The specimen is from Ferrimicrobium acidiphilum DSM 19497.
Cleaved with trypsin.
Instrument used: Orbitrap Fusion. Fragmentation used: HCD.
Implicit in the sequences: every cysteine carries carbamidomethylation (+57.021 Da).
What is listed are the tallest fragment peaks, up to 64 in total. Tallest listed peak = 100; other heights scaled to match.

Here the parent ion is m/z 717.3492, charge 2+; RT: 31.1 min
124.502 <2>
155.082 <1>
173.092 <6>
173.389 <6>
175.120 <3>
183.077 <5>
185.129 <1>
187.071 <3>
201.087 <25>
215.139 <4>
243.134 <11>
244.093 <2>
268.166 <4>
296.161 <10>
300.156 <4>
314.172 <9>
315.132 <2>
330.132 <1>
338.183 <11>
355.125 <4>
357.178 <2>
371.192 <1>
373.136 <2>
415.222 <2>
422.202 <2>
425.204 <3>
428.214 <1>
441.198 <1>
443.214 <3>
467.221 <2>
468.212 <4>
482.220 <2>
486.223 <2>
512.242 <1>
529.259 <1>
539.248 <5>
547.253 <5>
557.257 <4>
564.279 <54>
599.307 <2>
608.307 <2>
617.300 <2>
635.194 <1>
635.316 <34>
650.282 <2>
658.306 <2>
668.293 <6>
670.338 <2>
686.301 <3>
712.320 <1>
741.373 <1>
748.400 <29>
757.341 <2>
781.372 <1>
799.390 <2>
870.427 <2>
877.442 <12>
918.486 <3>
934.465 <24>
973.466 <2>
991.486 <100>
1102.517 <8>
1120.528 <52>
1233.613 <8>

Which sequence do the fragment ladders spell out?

The precursor at m/z 717.3492 with charge 2+ has a neutral mass of 1432.684 Da.

y ions: C-terminus first, starting mass water plus a proton (19.018):
y1 175.120: +156.102 = R
y2 338.183: +163.063 = Y
y3 467.221: +129.038 = E
y4 564.279: +97.058 = P
y5 635.316: +71.037 = A
y6 748.400: +113.084 = L/I
y7 877.442: +129.042 = E
y8 934.465: +57.023 = G
y9 991.486: +57.021 = G
y10 1120.528: +129.042 = E
y11 1233.613: +113.085 = L/I
Whole peptide (MH+) minus the last y ion: 200.08 = a gap (could be A + E, in either order)

b series from the N-terminal end, starting value H+ (1.007):
b2 201.087: +200.080 = a gap (could be A + E, in either order)
b3 314.172: +113.085 = L/I
b4 443.214: +129.042 = E
b? 557.257: +114.043 = perhaps N, or G + G
b? 686.301: +129.044 = E
b? 799.390: +113.089 = L/I
b? 870.427: +71.037 = A

Partial sequence: (200.080 Da)LEGGELAPEYR. Read L as L or I.

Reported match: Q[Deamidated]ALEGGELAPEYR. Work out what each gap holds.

Q[Deamidated]A weighs 200.080, for the gap of 200.080.
The whole peptide comes to 1432.683 Da, against 1432.684 measured.

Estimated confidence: 99%
Interpreted peaks: y9 (991.486), y4 (564.279), y10 (1120.528), y5 (635.316), y6 (748.400), b2 (201.087), y8 (934.465), y7 (877.442), y2 (338.183), int LE (243.134), b3-18 (296.161), b3 (314.172), y11 (1233.613), y10-18 (1102.517), a2 (173.092), b7-18 (668.293), b2-18 (183.077), b6-18 (539.248), y4-17 (547.253), int LEG (300.156), b6 (557.257), int LE-28 (215.139), b4-18 (425.204), b4 (443.214), b7 (686.301), int EG (187.071), y1 (175.120), int EGGE (373.136), int EGG (244.093), b8 (799.390), int LEGG (357.178), y11-18(2+) (608.307), a4 (415.222), b9 (870.427), y3 (467.221), b5-18 (482.220), a7 (658.306), y9-18 (973.466), int AL (185.129), a6 (529.259), int ALEG (371.192), b8-18 (781.372)